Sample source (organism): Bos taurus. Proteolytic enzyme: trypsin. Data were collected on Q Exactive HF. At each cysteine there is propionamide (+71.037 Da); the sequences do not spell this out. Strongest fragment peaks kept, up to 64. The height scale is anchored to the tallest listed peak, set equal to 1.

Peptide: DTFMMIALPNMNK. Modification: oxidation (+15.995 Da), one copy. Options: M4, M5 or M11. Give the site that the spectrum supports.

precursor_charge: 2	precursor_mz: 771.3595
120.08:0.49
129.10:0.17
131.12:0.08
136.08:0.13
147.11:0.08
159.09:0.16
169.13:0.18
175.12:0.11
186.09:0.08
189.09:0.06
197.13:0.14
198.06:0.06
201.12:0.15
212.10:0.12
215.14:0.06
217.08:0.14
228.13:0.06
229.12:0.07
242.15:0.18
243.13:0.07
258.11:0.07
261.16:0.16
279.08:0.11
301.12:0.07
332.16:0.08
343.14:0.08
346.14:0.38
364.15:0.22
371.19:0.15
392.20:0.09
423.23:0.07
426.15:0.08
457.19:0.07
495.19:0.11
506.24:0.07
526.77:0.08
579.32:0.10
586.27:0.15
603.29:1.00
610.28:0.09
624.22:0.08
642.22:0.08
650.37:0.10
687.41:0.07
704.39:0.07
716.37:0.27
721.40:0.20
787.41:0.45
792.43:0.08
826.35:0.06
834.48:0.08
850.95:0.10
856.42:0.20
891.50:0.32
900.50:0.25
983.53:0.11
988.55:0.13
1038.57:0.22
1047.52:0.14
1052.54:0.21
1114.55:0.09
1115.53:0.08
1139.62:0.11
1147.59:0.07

The site that agrees with b4 at 495.19 and y9 at 1047.52 is M5 and not M4. The ions y5 at 603.29, y6 at 716.37 and y7 at 787.41 fit M5 and not M11. The site is M5: DTFMM(+15.99)IALPNMNK.

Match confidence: 99%
Identified fragments:
- y1, 147.11
- y2, 261.16
- y3, 392.20
- y4, 506.24
- y5, 603.29
- y6, 716.37
- y7, 787.41
- y8, 900.50
- y9, 1047.52
- b2, 217.08
- b3, 364.15
- b4, 495.19
- b5, 642.22
- b7, 826.35
- y1-H2O, 129.10
- y5-NH3, 586.27
- b3-H2O, 346.14
- b5-H2O, 624.22
- a2, 189.09
- internal PN, 212.10
- internal MM(+15.99), 279.08
- internal M(+15.99)IA, 332.16
- internal PNM, 343.14
- internal FMM(+15.99), 426.15
- internal PNMN, 457.19
- F immonium, 120.08
Probably mixed in: ANDTTFGLAAGVFTR, charge 2, m/z 770.89; its peaks: y1 175.12, b2 186.09, b3 301.12, y3 423.23, y5 579.32, y6 650.37, y7 721.40, y8 834.48, y9 891.50, y10 1038.57, y11 1139.62